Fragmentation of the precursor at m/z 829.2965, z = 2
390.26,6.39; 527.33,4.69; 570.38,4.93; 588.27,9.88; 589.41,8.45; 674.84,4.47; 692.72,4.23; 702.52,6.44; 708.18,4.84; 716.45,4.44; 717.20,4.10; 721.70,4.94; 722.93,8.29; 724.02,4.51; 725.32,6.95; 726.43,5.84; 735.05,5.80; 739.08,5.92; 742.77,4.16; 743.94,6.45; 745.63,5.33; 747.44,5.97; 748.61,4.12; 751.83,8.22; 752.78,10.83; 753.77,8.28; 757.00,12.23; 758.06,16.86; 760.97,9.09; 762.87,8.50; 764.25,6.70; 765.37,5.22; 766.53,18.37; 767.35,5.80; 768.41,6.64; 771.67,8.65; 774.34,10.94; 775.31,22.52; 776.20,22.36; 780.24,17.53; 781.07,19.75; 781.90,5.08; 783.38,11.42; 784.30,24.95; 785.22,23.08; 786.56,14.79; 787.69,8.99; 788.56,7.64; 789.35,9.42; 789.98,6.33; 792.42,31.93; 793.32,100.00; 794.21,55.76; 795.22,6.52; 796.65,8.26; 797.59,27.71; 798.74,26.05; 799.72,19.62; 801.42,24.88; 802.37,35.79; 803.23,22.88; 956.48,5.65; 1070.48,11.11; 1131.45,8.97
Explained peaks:
1070.48	b8
588.27	y4
1131.45	y8
956.48	b7
527.33	b4
Interpretation: M(+15.99)QNHGY(+79.97)ENPTY(+79.97)K
Certainty: 70%
Lower-ranked matches: M(+15.99)QNHGY(+79.97)ENPT(+79.97)YK (20%)
Same sequence; the site is what is uncertain.
Protein match: Amyloid beta precursor like protein 2 (APLP2, Q06481); Residues: 745-756

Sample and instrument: Sample from Homo sapiens. The study identifies direct substrates of the tyrosine phosphatase SHP2 (PTPN11) by combining three phosphoproteomic experiments in SHP2-knockout HEK293 cells re-expressing wild-type or substrate-trapping (C459S/D425A) SHP2 after EGF stimulation. The experiments are pull-down of the trapping mutant complex, global phosphotyrosine profiling, and an in vitro dephosphorylation assay of vanadate-released trapped substrates. DOK1 pull-downs were used for validation. The sample: strain: HEK293 SHP2 knockout; material: cells; genotype: SHP2 C459S/D425A substrate-trapping mutant; treatment: EGF; extract: global, PT66 phosphotyrosine antibody and PolyMAC enrichment. The digesting enzyme was trypsin. Setup: LTQ Orbitrap Velos, CID. Fragment tolerance: 0.5 m/z.